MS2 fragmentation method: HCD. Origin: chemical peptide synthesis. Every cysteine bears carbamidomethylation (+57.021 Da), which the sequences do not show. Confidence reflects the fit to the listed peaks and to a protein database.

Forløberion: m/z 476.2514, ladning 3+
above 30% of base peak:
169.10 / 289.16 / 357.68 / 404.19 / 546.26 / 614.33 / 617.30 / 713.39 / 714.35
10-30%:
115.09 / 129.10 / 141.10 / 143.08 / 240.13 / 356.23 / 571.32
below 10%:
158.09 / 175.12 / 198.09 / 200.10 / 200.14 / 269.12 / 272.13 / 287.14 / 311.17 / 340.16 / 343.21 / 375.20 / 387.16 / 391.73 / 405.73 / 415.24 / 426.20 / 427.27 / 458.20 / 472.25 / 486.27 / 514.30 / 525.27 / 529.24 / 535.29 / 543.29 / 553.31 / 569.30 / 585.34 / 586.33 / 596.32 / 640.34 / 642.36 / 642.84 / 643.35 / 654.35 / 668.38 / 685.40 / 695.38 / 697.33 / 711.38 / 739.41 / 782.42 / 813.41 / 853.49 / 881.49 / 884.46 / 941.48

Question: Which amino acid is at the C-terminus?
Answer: That is arginine (R).

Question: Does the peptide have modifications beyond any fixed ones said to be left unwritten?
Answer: No reportable modification.

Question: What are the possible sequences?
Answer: AAGSAKGAVPAAADGGR (firm)

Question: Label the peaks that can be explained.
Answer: 546.26 [y6] | 617.30 [y7] | 289.16 [y3] | 714.35 [y8] | 713.39 [b9] | 357.68 [y8++] | 614.33 [b8] | 404.19 [y4] | 169.10 [int(PA)] | 141.10 [int(PA-CO)] | 115.09 [a2] | 143.08 [b2] | 240.13 [int(PAA)] | 356.23 [int(KGAV)] | 685.40 [a9] | 941.48 [y11] | 543.29 [b7] | 881.49 [b11] | 405.73 [b10++] | 175.12 [y1] | 586.33 [a8] | 486.27 [b6] | 340.16 [b5-H2O] | 695.38 [b9-H2O] | 387.16 [y4-NH3] | 158.09 [y1-NH3] | 287.14 [b4] | 269.12 [b4-H2O] | 200.14 [int(AK)] | 272.13 [y3-NH3] | 311.17 [int(PAAA)] | 426.20 [int(PAAAD)] | 642.84 [y15++] | 535.29 [y12++] | 596.32 [b8-H2O] | 200.10 [b3] | 813.41 [y9] | 697.33 [y8-NH3] | 529.24 [y6-NH3] | 458.20 [y5-NH3] | 853.49 [a11] | 884.46 [y10]